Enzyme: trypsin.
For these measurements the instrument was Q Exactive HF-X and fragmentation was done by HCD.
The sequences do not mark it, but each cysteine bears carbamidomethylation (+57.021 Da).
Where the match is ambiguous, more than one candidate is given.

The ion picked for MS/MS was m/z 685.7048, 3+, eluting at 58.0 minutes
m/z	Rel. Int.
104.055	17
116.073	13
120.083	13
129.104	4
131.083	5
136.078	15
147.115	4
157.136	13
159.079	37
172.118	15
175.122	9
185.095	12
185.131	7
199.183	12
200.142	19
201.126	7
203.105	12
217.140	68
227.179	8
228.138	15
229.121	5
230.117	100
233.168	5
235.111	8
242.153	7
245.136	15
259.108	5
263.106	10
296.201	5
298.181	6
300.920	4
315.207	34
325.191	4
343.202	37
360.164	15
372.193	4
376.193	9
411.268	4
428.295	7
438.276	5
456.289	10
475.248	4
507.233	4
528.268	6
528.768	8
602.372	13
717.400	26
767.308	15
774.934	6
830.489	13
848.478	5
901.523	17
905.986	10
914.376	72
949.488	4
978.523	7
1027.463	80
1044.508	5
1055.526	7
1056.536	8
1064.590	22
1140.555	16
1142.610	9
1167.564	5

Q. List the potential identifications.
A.
- MIDFLSGNIYAIN[+0.9840]GEIKR - very high

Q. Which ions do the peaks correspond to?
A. y1 +R (175.12) | y5 (602.37) | y6 +N[+0.9840] (717.40) | y7 +I (830.49) | y8 +A (901.52) | y9 +Y (1064.59) | y14++ (774.93) | y15++ +F (848.48) | y16++ +D (905.99) | b2 +MI (245.14) | b3 +D (360.16) | b4 +F (507.23) | y3-NH3++ (200.14) | a2 (217.14) | internal SGN (259.11) | internal LSGN (372.19) | internal IDF (376.19) | imm M (104.06) | imm F (120.08) | imm Y (136.08)